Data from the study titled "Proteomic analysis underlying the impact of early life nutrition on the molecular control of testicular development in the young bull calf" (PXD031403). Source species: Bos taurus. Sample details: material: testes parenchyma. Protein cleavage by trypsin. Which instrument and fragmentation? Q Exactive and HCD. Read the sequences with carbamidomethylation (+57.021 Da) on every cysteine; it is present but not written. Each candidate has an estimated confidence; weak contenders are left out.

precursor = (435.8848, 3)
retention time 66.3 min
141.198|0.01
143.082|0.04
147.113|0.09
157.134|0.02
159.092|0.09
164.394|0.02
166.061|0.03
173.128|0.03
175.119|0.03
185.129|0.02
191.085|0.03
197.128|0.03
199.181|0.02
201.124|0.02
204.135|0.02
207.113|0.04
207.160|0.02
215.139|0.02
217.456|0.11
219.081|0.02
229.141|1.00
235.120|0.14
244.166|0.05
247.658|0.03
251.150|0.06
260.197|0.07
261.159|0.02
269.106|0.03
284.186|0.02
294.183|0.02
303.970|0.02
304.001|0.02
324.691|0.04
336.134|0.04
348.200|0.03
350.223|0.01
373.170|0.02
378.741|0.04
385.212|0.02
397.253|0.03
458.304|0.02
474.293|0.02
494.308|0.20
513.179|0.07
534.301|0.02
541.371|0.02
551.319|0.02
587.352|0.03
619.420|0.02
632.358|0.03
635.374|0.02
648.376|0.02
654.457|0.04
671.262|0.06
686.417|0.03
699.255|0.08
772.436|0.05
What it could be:
- HMEDWIPHLK: 99%
Monoisotopic mass: 1304.6336 Da; Backbone bonds with an ion: 7 of 9; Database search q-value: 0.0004; Precursor neutral mass: 1304.633 Da; Order not shown by the fragments: H1-M2, E3-D4
Fragment annotation: 147.113 = y1, 260.197 = y2, 397.253 = y3, 494.308 = y4, 247.658 = y4(2+), 269.106 = b2, 513.179 = b4, 699.255 = b5, 671.262 = a5, 348.200 = internal IPH, 159.092 = imm(W)